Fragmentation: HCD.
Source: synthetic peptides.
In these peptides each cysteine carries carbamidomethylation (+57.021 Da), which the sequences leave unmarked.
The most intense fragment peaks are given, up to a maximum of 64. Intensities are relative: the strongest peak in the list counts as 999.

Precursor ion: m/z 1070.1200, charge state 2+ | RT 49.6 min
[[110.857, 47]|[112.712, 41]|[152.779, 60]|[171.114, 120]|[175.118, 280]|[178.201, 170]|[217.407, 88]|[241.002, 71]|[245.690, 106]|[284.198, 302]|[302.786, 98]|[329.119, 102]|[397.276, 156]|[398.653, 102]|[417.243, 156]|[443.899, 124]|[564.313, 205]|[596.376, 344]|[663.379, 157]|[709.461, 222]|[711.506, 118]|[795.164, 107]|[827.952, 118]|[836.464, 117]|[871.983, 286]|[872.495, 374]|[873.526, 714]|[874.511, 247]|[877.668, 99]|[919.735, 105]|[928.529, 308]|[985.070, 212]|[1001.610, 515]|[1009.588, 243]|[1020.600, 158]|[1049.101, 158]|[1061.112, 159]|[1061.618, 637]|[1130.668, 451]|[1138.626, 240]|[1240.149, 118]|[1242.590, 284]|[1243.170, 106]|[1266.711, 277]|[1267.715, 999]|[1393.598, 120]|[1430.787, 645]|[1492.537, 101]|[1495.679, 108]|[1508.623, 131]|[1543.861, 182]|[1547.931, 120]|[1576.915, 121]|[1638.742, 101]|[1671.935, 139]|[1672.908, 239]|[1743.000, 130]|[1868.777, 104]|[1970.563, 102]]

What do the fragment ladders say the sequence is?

At charge 2+, a precursor m/z of 1070.1200 gives a neutral mass of 2138.225 Da.

Here is the y series, read from the C-terminus and starting from water plus a proton (19.018):
y1 175.118: +156.100 = R
y3 417.243: +242.125 = a gap, perhaps E + L/I, or K + N
y4 564.313: +147.070 = F
y5 663.379: +99.066 = V
y7 873.526: +210.147 = a gap, perhaps L/I + P
y8 1001.610: +128.084 = K
y9 1130.668: +129.058 = E
y10 1267.715: +137.047 = H
y11 1430.787: +163.072 = Y
y12 1543.861: +113.074 = L/I
y13 1671.935: +128.074 = Q
Delta (MH+ - last y): 467.30 = an open gap

We read the b series from the N-terminus, starting from a proton (1.007):
b2 171.114: +170.107 = a gap, perhaps A + V, or G + L/I
b3 284.198: +113.084 = L/I
b4 397.276: +113.078 = L/I
b6 596.376: +199.100 = a gap, perhaps A + Q
b7 709.461: +113.085 = L/I
b9 1009.588: +300.127 = a gap, perhaps H + Y, or N + W
b10 1138.626: +129.038 = E
b11 1266.711: +128.085 = K

The complement of y 1671.935 lies 71.03 from b 397.276: A

These steps get as far as [170.107 Da]LLAQLYHEK[210.147 Da]VF[242.125 Da]R, leaving the gaps open. Each L may be isoleucine.

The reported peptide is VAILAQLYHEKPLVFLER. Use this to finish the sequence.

170.107: VA, 170.106 by calculation
210.147: PL, 210.137 by calculation
242.125: LE, 242.127 by calculation
The peptide's calculated mass is 2138.225 Da.

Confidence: 0.99
Fragment assignments: {"b2": 171.114, "y1": 175.118, "b3": 284.198, "b4": 397.276, "y3": 417.243, "y4": 564.313, "b6": 596.376, "y5": 663.379, "b7": 709.461, "y13-NH3 2+": 827.952, "y13 2+": 836.464, "y14 2+": 871.983, "y7": 873.526, "y15 2+": 928.529, "y16 2+": 985.070, "y8": 1001.610, "b9": 1009.588, "y17 2+": 1020.600, "precursor-H2O 2+": 1061.112, "precursor-NH3 2+": 1061.618, "y9": 1130.668, "b10": 1138.626, "b11": 1266.711, "y10": 1267.715, "y11": 1430.787, "y12": 1543.861, "y13": 1671.935}